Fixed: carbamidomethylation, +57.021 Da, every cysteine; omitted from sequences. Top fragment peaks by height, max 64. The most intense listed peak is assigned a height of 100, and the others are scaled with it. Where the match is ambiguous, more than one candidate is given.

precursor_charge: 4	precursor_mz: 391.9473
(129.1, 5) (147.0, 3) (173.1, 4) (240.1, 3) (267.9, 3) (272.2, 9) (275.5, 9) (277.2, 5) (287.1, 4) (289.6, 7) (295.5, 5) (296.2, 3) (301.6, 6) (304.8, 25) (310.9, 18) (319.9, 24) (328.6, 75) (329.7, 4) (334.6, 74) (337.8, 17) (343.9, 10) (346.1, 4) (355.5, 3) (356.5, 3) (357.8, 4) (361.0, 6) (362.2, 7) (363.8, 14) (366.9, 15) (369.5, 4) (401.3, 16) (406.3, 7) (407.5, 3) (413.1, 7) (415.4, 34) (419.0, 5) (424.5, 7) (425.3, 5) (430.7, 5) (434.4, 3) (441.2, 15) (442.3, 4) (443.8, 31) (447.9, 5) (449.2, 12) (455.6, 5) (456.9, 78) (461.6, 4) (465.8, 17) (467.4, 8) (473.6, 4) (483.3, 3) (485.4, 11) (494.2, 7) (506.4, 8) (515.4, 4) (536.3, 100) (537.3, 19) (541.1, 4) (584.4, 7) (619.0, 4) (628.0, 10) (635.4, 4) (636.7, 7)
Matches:
1) FRHHGGHTVSSSQK | 99%
Elemental formula: C66H101N25O20
Theoretical neutral mass: 1563.7655 Da
Precursor error: -3.4 ppm
Matched intensity: 38%
Backbone bonds with an ion: 6 of 13
Neutral mass: 1563.760 Da
Assigned peaks:
147.0,y_1
310.9,y_9^3 or b_8^3
362.2,y_3
415.4,b_7^2
441.2,b_3
442.3,b_3 iso1
449.2,y_4
456.9,b_8-H2O^2 or y_9-H2O^2
465.8,y_9^2 or b_8^2
485.4,y_10-H2O^2
536.3,y_5
537.3,y_5 iso1

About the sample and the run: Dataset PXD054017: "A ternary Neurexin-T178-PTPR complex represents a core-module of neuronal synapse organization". The study's record names Mus musculus and Rattus norvegicus. The sample: material: brain membrane fraction; genotype: NRX3 knockout; treatment: affinity purification with anti-NRX3; method: Orbitrap Elite, CID top10. Protein digestion was performed with trypsin. The method of fragmentation was CID. Low-resolution MS/MS; allow 0.5 m/z on fragment masses.